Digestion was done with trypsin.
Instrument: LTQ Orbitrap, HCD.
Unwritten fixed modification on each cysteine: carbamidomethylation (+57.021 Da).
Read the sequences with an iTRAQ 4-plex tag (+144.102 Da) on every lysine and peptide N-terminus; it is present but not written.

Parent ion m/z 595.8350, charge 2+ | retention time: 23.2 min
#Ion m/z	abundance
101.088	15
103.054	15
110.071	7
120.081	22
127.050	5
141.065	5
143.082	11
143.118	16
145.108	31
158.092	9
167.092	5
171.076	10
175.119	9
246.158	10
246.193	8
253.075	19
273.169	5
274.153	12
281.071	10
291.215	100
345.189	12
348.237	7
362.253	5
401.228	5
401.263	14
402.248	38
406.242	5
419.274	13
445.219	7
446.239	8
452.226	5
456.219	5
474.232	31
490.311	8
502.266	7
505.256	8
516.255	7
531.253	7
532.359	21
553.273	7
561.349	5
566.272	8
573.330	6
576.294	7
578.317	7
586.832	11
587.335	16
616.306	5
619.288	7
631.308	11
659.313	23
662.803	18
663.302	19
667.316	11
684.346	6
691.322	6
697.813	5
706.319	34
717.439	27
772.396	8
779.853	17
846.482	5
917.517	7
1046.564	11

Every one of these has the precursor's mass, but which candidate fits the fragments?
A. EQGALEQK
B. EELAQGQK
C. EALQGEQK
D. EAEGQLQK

Chosen: D (EAEGQLQK). How many b and y ions does each candidate match? 5 for A, 5 for B, 7 for C and 12 for D.

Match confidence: 0.99
Annotation: y1 291.215; y2 419.274; y3 532.359; y5 717.439; y6 846.482; y7 917.517; b1 274.153; b2 345.189; b3 474.232; b4 531.253; b5 659.313; b6 772.396; y2-18 401.263; y2-17 402.248; b3-18 456.219; a1 246.158; a3 446.239; precursor-18^2 586.832; tag ion 145.108